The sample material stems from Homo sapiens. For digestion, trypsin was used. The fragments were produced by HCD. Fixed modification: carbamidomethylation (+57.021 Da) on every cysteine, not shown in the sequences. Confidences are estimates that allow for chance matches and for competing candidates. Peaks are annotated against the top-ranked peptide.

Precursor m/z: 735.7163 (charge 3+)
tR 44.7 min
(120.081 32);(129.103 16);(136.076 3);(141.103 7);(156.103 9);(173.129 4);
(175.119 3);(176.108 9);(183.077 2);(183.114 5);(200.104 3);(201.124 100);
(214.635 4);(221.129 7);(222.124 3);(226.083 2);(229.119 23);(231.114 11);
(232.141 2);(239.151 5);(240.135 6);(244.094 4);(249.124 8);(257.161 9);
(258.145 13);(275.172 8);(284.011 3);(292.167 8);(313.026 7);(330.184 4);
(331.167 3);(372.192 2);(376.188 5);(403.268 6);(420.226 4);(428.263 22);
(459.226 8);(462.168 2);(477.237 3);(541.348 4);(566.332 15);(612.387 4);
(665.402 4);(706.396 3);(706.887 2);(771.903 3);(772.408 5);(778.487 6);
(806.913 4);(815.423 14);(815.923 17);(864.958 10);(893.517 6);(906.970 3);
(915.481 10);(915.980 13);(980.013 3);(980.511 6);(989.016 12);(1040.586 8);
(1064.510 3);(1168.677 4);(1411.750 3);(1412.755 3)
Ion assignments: y2 (275.172); y3 (403.268); y4 (566.332); y5 (665.402); y6 (778.487); y7 (893.517); y8 (1040.586); y9 (1168.677); y12++ (771.903); y13++ (815.423); y14++ (864.958); y15++ (915.481); y16++ (989.016); b2 (229.119); b3 (376.188); b4 (477.237); y1-H2O (129.103); y2-H2O (257.161); y2-NH3 (258.145); y13-NH3++ (806.913); y15-NH3++ (906.970); y16-H2O++ (980.013); y16-NH3++ (980.511); b4-H2O (459.226); a2 (201.124); int(FT-CO) (221.129); int(NE-H2O) (226.083); int(FT-H2O) (231.114); int(NE) (244.094); int(FT) (249.124); int(YK) (292.167); int(NEK) (372.192); int(YKQ) (420.226); int(SMNE) (462.168); immonium F (120.081); immonium Y (136.076); y12++ M+1 (772.408); y13++ M+1 (815.923); y15++ M+1 (915.980)
Peptide: DIFTVSMNEKFDLVYKQK
Conf.: 99%
Molecular formula: C101H157N23O30S
Calculated mass: 2204.1187 Da
Precursor mass error: +3.8 ppm
Intensity explained: 77%
Organism: Homo sapiens
Neutral mass: 2204.127 Da
Residues whose order the peaks leave open: D1-I2, M7-E9, Q17-K18